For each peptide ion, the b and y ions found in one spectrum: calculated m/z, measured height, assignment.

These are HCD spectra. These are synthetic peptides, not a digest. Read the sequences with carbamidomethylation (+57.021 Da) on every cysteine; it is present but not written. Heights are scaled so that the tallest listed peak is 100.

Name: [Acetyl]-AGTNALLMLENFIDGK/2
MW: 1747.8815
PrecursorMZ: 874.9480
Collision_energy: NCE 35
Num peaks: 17
147.113 8 y1
171.076 4 b2
204.134 14 y2
272.124 8 b3
319.161 19 y3
386.167 19 b4
432.245 12 y4
457.204 100 b5
570.288 24 b6
579.314 11 y5
683.372 9 b7
693.357 10 y6
822.399 8 y7
935.483 12 y8
1066.524 18 y9
1179.608 14 y10
1292.692 6 y11

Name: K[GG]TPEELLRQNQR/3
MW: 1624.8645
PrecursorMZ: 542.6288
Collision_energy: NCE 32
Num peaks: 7
175.119 2 y1
344.193 2 b2
464.278 2 y7++
528.799 4 y8++
593.320 2 y9++
641.847 100 y10++
692.371 13 y11++

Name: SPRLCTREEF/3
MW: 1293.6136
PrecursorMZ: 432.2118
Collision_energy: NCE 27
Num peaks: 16
166.086 39 y1
171.100 2 b3++
185.092 1 b2
307.658 1 b5++
341.193 4 b3
436.232 7 b7++
454.277 4 b4
500.753 14 b8++
555.772 18 y8++
565.275 100 b9++
580.273 5 y4
604.298 74 y9++
614.308 2 b5
681.320 11 y5
841.351 3 y6
954.435 1 y7

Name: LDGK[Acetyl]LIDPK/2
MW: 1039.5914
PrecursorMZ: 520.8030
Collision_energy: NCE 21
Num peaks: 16
147.113 2 y1
229.118 20 b2
244.166 100 y2
286.140 2 b3
359.193 22 y3
406.747 6 y7++
456.245 14 b4
464.261 2 y8++
472.277 11 y4
569.329 16 b5
585.361 18 y5
682.413 12 b6
755.466 3 y6
797.440 59 b7
812.488 33 y7
927.515 16 y8

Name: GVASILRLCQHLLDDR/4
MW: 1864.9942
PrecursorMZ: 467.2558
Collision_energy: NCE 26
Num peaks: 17
157.097 8 b2
175.119 3 y1
290.146 11 y2
384.704 2 y6++
405.173 1 y3
480.258 2 y11+++
517.952 3 y12+++
518.257 7 y4
526.292 5 b14+++
546.963 18 y13+++
564.635 4 b15+++
570.642 100 y14+++
631.341 5 y5
719.883 3 y11++
768.400 4 y6
776.425 2 y12++
819.941 1 y13++

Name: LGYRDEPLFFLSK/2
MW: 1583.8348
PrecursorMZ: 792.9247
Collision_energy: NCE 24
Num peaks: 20
147.113 26 y1
234.145 100 y2
347.229 38 y3
472.745 6 b8++
494.297 42 y4
546.280 29 b9++
605.304 23 b5
619.814 68 b10++
641.366 22 y5
676.356 19 b11++
719.872 24 b12++
734.347 29 b6
851.503 21 y7
944.484 29 b8
980.545 10 y8
1091.552 66 b9
1095.572 8 y9
1238.620 69 b10
1351.704 82 b11
1438.737 36 b12

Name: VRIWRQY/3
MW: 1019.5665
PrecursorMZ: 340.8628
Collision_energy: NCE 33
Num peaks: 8
182.081 80 y1
256.177 100 b2
356.224 80 b5++
420.254 22 b6++
461.256 27 y6++
466.241 41 y3
555.340 24 b4
652.320 33 y4

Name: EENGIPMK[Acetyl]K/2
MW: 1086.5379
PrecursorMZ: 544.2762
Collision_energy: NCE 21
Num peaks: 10
147.113 7 y1
259.092 6 b2
317.218 3 y2
373.135 1 b3
430.157 3 b4
543.241 11 b5
545.312 100 y4
658.396 2 y5
715.417 6 y6
829.460 11 y7

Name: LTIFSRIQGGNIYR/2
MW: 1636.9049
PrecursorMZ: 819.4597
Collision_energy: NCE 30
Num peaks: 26
175.119 100 y1
215.139 36 b2
328.223 10 b3
338.182 14 y2
451.266 6 y3
475.292 6 b4
538.802 8 y9++
565.309 5 y4
582.318 12 y10++
594.330 11 b11++
622.331 8 y5
650.872 9 b12++
655.852 11 y11++
679.352 39 y6
712.394 15 y12++
718.425 23 b6
762.918 9 y13++
807.411 50 y7
831.509 13 b7
920.495 49 y8
959.567 19 b8
1016.589 9 b9
1073.610 10 b10
1187.653 38 b11
1300.737 32 b12
1463.801 40 b13

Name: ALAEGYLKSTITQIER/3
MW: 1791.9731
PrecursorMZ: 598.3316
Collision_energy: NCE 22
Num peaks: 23
185.128 18 b2
256.166 5 b3
304.162 1 y2
323.680 3 y5++
380.222 1 y6++
385.208 3 b4
417.246 3 y3
538.309 2 y9++
545.304 4 y4
574.322 1 b11++
594.851 4 y10++
624.845 1 b12++
646.352 11 y5
676.383 4 y11++
704.893 26 y12++
718.377 1 b7
759.436 3 y6
769.415 24 y13++
804.933 100 y14++
861.475 2 y15++
947.516 3 y8
1034.552 2 b10
1147.636 1 b11

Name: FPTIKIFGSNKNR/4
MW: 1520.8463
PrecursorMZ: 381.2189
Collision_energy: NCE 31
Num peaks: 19
175.119 18 y1
245.128 9 b2
289.162 37 y2
294.181 17 b5++
309.670 17 y5++
338.180 49 y6++
411.714 75 y7++
417.257 28 y3
458.933 14 y12+++
459.260 14 b4
468.257 27 y8++
531.300 16 y4
532.304 66 y9++
588.846 14 y10++
618.332 22 y5
639.370 25 y11++
675.353 80 y6
822.422 100 y7
935.506 54 y8

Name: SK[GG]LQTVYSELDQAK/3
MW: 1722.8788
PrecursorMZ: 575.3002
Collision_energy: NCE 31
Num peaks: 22
147.113 6 y1
218.150 7 y2
286.164 2 b4++
330.177 10 b2
336.687 6 b5++
346.208 12 y3
386.222 1 b6++
395.701 3 y7++
443.261 10 b3
461.235 27 y4
477.232 9 y8++
571.320 13 b4
574.320 42 y5
641.320 2 y11++
672.367 46 b5
703.362 35 y6
771.436 38 b6
790.394 94 y7
934.499 4 b7
953.457 100 y8
1052.526 5 y9
1153.573 2 y10

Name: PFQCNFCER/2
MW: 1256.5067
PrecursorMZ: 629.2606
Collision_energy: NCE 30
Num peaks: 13
175.119 42 y1
245.128 42 b2
304.162 12 y2
373.187 24 b3
464.192 17 y3
533.218 2 b4
580.734 11 y8++
611.261 18 y4
725.304 29 y5
794.329 3 b6
885.334 88 y6
1013.393 100 y7
1160.461 49 y8